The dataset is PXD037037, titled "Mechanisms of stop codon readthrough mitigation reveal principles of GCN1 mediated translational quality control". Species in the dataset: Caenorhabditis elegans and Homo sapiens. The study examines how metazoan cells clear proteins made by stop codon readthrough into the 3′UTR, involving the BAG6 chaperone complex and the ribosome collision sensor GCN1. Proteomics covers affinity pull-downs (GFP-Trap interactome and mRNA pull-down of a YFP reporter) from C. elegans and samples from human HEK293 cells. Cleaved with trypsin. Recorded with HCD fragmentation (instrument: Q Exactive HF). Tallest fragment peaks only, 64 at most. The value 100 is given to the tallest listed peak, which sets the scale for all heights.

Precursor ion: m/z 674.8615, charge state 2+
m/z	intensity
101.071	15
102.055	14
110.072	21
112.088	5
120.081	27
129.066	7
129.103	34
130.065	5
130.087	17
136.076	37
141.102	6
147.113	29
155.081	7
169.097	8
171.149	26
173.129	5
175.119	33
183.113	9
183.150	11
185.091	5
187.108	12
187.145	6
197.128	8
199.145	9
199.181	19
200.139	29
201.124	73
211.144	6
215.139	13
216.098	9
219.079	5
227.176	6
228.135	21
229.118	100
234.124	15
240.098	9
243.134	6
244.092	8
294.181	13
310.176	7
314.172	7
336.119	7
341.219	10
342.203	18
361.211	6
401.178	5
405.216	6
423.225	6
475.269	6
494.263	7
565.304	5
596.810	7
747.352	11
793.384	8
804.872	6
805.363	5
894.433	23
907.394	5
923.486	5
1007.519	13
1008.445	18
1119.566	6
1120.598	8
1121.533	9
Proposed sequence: VEIITNNAAEFK (0.99)
Formula: C60H97N15O20
Intensity explained: 45%
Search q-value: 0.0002
From protein: Alpha-mannosidase (aman-2, Q2PJ74)
Order not shown by the fragments: V1-E2
Ions assigned: 102.055 imm E, 120.081 imm F, 129.103 y1-H2O+, 130.087 y1-NH3+, 147.113 y1+, 201.124 a2+, 229.118 b2+, 294.181 y2+, 342.203 b3+, 401.178 int. TNNA, 405.216 y3-H2O+, 423.225 y3+, 494.263 y4+, 565.304 y5+, 793.384 y7+, 894.433 y8+, 1007.519 y9+, 1120.598 y10+